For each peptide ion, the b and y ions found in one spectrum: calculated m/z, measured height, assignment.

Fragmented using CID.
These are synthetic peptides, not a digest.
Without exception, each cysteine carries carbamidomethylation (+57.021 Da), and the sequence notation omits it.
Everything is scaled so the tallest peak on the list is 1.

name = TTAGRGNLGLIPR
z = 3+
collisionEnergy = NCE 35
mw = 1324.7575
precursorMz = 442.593
Peak m/z	Height	annotation
175.119	0.05	y1
203.103	0.10	b2
272.172	0.05	y2
385.256	0.06	y3
386.209	0.05	b8^2
414.720	0.04	b9^2
471.262	0.04	b10^2
498.340	0.05	y4
526.820	0.11	y10^2
527.804	0.04	b11^2
555.361	0.09	y5
562.338	1.00	y11^2
612.862	0.05	y12^2
$$$$

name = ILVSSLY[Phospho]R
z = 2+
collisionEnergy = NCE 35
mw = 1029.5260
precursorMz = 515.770
Peak m/z	Height	annotation
175.119	0.02	y1
227.175	0.45	b2
326.244	0.18	b3
402.686	0.12	y6^2
413.276	0.07	b4
418.149	0.10	y2
459.228	0.04	y7^2
500.308	0.04	b5
531.233	0.11	y3
613.392	0.04	b6
618.265	0.19	y4
705.297	0.64	y5
804.365	1.00	y6
856.422	0.02	b7
917.449	0.05	y7
$$$$

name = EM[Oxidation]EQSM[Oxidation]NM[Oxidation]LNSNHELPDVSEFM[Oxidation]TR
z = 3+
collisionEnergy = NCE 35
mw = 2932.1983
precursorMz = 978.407
Peak m/z	Height	annotation
406.128	0.01	b3
423.202	0.02	y3
534.186	0.02	b4
549.250	0.24	y9^2
570.270	0.06	y4
605.792	0.02	y10^2
621.218	0.01	b5
699.313	0.07	y5
738.843	0.07	y12^2
768.254	0.02	b6
786.345	0.28	y6
795.865	0.09	y13^2
797.800	0.03	b13^2
839.380	0.32	y14^2
862.321	0.05	b14^2
882.297	0.03	b7
885.413	0.19	y7
896.402	0.40	y15^2
918.863	0.14	b15^2
952.944	0.22	y16^2
967.390	0.07	b16^2
1000.440	0.04	y8
1024.903	0.05	b17^2
1026.462	0.09	y17^2
1029.332	0.02	b8
1074.438	0.08	b18^2
1083.483	0.41	y18^2
1097.493	1.00	y9
1117.954	0.02	b19^2
1142.416	0.04	b9
1157.001	0.24	y19^2
1182.475	0.04	b20^2
1200.517	0.70	y20^2
1210.577	0.10	y10
1256.009	0.05	b21^2
1256.459	0.12	b10
1264.546	0.11	y21^2
1329.527	0.20	b22^2
1339.620	0.04	y11
1380.051	0.01	b23^2
$$$$

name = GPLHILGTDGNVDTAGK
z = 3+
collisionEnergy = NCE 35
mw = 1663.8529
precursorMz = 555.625
Peak m/z	Height	annotation
204.134	0.05	y2
275.171	0.05	y3
295.661	0.05	y6^2
316.200	0.05	b6^2
352.682	0.05	y7^2
376.219	0.16	y4
381.193	0.11	y8^2
395.235	0.07	b8^2
405.224	0.05	b4
438.707	0.14	y9^2
452.748	0.48	b9^2
481.259	0.11	b10^2
489.230	0.07	y10^2
491.246	1.00	y5
518.309	0.30	b5
538.280	0.45	b11^2
574.283	0.11	y12^2
587.814	0.45	b12^2
590.314	0.59	y6
630.825	0.02	y13^2
631.393	0.34	b6
645.328	0.14	b13^2
688.414	0.11	b7
695.852	0.02	b14^2
704.357	0.23	y7
731.370	0.05	b15^2
759.881	0.05	b16^2
761.379	0.32	y8
789.462	0.11	b8
876.406	0.18	y9
904.489	0.09	b9
961.510	0.05	b10
1075.553	0.05	b11
$$$$

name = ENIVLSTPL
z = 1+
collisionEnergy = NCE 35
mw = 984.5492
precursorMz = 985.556
Peak m/z	Height	annotation
357.177	0.01	b3
456.245	0.04	b4
530.318	0.04	y5
569.329	0.20	b5
629.387	0.02	y6
656.361	0.09	b6
757.409	1.00	b7
854.462	0.04	b8
$$$$

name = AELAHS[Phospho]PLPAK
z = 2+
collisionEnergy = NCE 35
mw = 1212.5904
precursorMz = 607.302
Peak m/z	Height	annotation
201.087	0.16	b2
218.150	0.07	y2
261.637	0.02	b5^2
314.171	0.17	b3
315.203	1.00	y3
345.136	0.02	b6^2
385.208	0.09	b4
415.202	0.21	y7^2
428.287	0.04	y4
450.205	0.02	b8^2
450.721	0.28	y8^2
498.731	0.05	b9^2
507.263	0.74	y9^2
522.267	0.23	b5
525.340	0.80	y5
534.250	0.21	b10^2
571.784	0.09	y10^2
689.265	0.49	b6
692.338	0.31	y6
786.318	0.01	b7
829.397	0.42	y7
899.402	0.92	b8
900.434	0.51	y8
996.455	0.03	b9
1013.518	0.10	y9
1067.492	0.19	b10
$$$$

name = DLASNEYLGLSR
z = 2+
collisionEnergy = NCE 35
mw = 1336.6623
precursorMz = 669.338
Peak m/z	Height	annotation
229.118	0.19	b2
262.151	0.36	y2
300.155	0.18	b3
375.235	0.13	y3
387.187	0.09	b4
432.257	1.00	y4
476.248	0.04	y8^2
501.230	0.05	b5
519.764	0.04	y9^2
545.341	0.55	y5
555.283	0.72	y10^2
611.825	0.04	y11^2
630.273	0.22	b6
708.404	0.63	y6
793.336	0.17	b7
837.446	0.34	y7
906.420	0.32	b8
951.489	0.38	y8
963.442	0.10	b9
1038.521	0.68	y9
1076.526	0.38	b10
1109.559	0.42	y10
1163.558	0.08	b11
$$$$

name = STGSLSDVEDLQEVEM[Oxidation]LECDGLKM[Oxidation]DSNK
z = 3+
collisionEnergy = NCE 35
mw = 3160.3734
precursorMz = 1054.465
Peak m/z	Height	annotation
348.188	0.02	y3
446.225	0.03	b5
463.215	0.01	y4
592.258	0.04	y10^2
610.250	0.02	y5
648.284	0.04	b7
656.779	0.01	y11^2
713.321	0.03	y12^2
738.345	0.02	y6
747.352	0.05	b8
786.839	0.02	y13^2
851.429	0.07	y7
876.395	0.03	b9
900.894	0.04	y15^2
908.451	0.06	y8
965.416	0.10	y16^2
991.421	0.18	b10
1023.478	0.07	y9
1029.445	0.13	y17^2
1085.987	0.04	y18^2
1104.505	0.02	b11
1143.500	0.28	y19^2
1183.508	0.03	y10
1208.022	0.58	y20^2
1232.564	0.02	b12
1257.556	0.27	y21^2
1276.573	0.01	b23^2
1312.551	0.02	y11
1315.069	0.43	y22^2
1350.090	0.10	b24^2
1358.585	1.00	y23^2
1361.607	0.03	b13
1407.604	0.04	b25^2
1415.127	0.19	y24^2
1451.120	0.02	b26^2
1458.643	0.04	y25^2
1460.675	0.01	b14
$$$$

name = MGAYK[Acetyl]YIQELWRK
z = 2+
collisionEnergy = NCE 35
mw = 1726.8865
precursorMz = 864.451
Peak m/z	Height	annotation
260.106	0.05	b3
303.214	0.11	y2
378.673	0.02	b6^2
423.170	0.05	b4
430.243	0.03	y6^2
489.293	0.20	y3
499.244	0.02	b8^2
563.766	0.01	b9^2
568.317	0.03	y8^2
593.275	0.15	b5
602.377	0.31	y4
620.308	0.01	b10^2
653.369	0.19	y9^2
713.347	0.17	b11^2
731.420	0.57	y5
734.901	0.43	y10^2
756.339	0.19	b6
770.420	0.28	y11^2
791.398	0.15	b12^2
798.930	0.33	y12^2
859.478	0.03	y6
869.423	0.06	b7
972.562	0.58	y7
997.481	0.08	b8
1126.524	0.14	b9
1135.626	1.00	y8
1239.608	0.12	b10
1305.731	0.28	y9
1425.687	0.10	b11
1468.795	0.05	y10
1581.788	0.07	b12
$$$$